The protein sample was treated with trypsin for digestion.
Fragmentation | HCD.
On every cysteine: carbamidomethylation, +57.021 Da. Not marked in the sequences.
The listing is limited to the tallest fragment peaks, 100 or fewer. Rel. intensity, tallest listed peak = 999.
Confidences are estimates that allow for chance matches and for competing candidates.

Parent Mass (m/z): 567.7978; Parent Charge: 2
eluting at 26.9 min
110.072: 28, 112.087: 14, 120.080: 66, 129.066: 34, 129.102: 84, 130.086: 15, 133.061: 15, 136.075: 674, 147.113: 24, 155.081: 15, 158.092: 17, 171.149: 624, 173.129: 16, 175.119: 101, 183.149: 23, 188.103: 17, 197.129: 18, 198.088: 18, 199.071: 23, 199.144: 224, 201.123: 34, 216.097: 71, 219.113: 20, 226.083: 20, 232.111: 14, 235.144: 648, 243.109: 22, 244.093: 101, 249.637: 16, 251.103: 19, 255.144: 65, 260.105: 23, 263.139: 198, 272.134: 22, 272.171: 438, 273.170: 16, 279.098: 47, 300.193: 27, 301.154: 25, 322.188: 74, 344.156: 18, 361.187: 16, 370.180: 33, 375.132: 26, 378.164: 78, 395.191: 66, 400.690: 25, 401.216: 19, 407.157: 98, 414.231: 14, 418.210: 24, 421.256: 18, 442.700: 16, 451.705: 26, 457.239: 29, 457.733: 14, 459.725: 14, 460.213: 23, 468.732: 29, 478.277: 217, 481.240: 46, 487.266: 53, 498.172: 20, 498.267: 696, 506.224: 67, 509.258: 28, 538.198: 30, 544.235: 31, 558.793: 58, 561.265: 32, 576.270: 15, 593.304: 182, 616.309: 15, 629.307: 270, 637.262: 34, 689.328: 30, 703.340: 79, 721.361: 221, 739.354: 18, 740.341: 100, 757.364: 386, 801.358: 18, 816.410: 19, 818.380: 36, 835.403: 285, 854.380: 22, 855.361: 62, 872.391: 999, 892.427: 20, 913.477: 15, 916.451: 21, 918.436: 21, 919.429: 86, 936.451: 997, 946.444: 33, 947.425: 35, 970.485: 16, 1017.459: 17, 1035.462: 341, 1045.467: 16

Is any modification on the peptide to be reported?
None to report.

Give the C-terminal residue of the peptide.
It is arginine (R).

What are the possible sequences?
VVTNQDGVFR - 99%

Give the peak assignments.
immonium R-NH3 (112.087); immonium F (120.080); y1-NH3 (158.092); a2 (171.149); y1 (175.119); b2 (199.144); b3 (300.193); y2 (322.188); int TNQ (344.156); y6 2+ (361.187); b4 (414.231); y7 2+ (418.210); y3 (421.256); y8-H2O 2+ (459.725); y8-NH3 2+ (460.213); y8 2+ (468.732); y4 (478.277); y9-H2O 2+ (509.258); parent-H2O 2+ (558.793); y5-NH3 (576.270); y5 (593.304); y6 (721.361); y7-NH3 (818.380); y7 (835.403); y8-H2O (918.436); y8-NH3 (919.429); y8 (936.451)

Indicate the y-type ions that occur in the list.
y1, y2, y3, y4, y5, y6, y7 and y8.